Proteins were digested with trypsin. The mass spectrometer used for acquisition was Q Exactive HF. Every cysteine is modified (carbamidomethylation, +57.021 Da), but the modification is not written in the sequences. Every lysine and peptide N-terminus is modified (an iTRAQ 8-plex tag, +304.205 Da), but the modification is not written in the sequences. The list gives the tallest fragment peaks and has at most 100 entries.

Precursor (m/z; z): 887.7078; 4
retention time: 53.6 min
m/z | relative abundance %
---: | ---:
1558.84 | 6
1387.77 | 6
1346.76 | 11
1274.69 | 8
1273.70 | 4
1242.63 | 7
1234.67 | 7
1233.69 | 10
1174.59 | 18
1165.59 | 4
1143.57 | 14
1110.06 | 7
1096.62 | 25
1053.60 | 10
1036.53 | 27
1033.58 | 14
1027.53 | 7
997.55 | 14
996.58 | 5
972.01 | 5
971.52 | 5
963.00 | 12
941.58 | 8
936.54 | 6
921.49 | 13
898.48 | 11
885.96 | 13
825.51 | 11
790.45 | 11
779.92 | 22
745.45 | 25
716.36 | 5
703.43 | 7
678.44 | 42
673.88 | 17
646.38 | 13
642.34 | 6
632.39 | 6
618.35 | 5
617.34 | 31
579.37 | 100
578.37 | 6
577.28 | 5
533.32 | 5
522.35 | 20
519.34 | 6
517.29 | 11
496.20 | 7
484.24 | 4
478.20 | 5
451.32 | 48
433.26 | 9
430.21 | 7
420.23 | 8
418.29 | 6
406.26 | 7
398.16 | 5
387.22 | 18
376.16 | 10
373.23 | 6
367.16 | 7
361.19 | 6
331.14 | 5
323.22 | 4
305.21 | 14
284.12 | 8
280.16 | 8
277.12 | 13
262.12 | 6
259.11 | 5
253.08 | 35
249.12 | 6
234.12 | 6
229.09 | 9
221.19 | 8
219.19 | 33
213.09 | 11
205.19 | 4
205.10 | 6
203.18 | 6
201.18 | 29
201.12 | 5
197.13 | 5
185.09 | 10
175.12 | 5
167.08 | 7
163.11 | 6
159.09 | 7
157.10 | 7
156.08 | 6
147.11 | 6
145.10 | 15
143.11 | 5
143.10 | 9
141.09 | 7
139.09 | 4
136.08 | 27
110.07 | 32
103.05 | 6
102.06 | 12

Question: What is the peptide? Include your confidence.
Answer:
#1 TISYEVVHLPDPDATEFEFGGNFVGAK: almost certain, 99%

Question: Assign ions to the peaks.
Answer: y1 = 451.32, y2 = 522.35, y3 = 579.37, y4 = 678.44, y5 = 825.51, y7 = 996.58, y8 = 1053.60, b1 = 406.26, b2 = 519.34, b5 = 898.48, b6 = 997.55, b7 = 1096.62, b8 = 1233.69, b8^2+ = 617.34, b9 = 1346.76, b9^2+ = 673.88, b11 = 1558.84, b11^2+ = 779.92, b13^2+ = 885.96, b14^2+ = 921.49, b15^2+ = 972.01, b16^2+ = 1036.53, b17^2+ = 1110.06, b18^2+ = 1174.59, b15-H2O^2+ = 963.00, b16-H2O^2+ = 1027.53, b18-H2O^2+ = 1165.59, VG internal = 157.10, PD-CO internal = 185.09, IS internal = 201.12, FG internal = 205.10, PD internal = 213.09, GGN internal = 229.09, NF-CO internal = 234.12, EF-CO internal = 249.12, EF-H2O internal = 259.11, NF internal = 262.12, EF internal = 277.12, PDA internal = 284.12, FGGN internal = 376.16, PDPDA internal = 496.20, Imm-E = 102.06, Imm-H = 110.07, Imm-Y = 136.08